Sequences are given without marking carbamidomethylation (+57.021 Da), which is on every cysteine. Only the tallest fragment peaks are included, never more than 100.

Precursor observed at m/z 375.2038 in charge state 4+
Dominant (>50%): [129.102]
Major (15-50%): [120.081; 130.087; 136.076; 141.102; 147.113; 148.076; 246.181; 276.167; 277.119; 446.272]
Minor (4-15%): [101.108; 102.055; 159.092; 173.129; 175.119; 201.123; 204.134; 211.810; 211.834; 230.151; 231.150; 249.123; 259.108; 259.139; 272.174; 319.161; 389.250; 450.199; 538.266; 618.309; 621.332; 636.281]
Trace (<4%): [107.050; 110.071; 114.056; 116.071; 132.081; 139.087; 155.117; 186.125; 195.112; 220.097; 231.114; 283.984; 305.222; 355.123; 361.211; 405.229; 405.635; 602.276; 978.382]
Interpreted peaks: y1 +K = 147.11, y2 +V = 246.18, y3 +D = 361.21, y5 +EQ = 618.31, b2 +KF = 276.17, b4 +FD = 538.27, y1-18 = 129.10, y1-17 = 130.09, b3-18 = 405.23, a1 = 101.11, immonium E = 102.06, immonium F = 120.08
Proposed peptides:
1. KFFDITKEQDVK (high, 99%)
Modifications: none | Error: -0.9 ppm | Backbone bonds with an ion: 6 of 11 | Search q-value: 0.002 | From protein: Trigger factor (tig, Q0KBK5) | Neutral mass: 1496.786 Da | Residues the ladder does not order: K1-F2, F3-D4, I5-K7, E8-Q9

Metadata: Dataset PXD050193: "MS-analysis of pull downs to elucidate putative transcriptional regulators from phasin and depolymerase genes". Sample organism: Cupriavidus necator H16. Recorded for this sample: strain: Re2058/pCB113 (derived from H16); material: promoter pull-down eluate from crude protein extract; medium: mineral salts medium with canola oil and urea; treatment: promoter DNA pull-down. Digestion was done with trypsin. Instrument | Q Exactive HF. The software merged each recognised isotope cluster into one peak at charge 1.